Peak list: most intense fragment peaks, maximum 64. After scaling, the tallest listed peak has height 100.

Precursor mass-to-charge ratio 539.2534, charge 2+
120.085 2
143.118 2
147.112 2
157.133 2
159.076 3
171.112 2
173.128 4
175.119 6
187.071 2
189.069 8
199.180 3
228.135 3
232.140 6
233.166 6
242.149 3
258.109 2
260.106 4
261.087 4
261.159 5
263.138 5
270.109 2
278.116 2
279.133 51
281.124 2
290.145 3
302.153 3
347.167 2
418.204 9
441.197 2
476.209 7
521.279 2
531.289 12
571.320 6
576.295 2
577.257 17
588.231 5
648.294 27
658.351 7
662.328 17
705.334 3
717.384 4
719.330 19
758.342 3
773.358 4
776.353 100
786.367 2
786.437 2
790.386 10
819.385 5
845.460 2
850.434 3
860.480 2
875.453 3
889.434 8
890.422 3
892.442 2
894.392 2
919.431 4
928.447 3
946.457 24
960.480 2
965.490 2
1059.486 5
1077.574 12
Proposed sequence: ASEQMIADGR (firm)
Modified residues: none
Monoisotopic mass: 1076.4921 Da
Error: +0.2 ppm
Explained intensity: 16%
Bonds covered: 8 of 9
Residues the ladder does not order: A1-S2
Peaks accounted for: 175.12 y1, 232.14 y2, 347.17 y3, 418.20 y4, 531.29 y5, 662.33 y6, 790.39 y7, 919.43 y8, 159.08 b2, 773.36 y7-NH3, 270.11 b3-H2O

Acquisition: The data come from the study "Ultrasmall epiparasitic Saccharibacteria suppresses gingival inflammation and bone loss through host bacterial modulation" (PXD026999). The analysed material came from Schaalia odontolytica. Protein digestion was performed with trypsin. For these measurements the instrument was Orbitrap Fusion.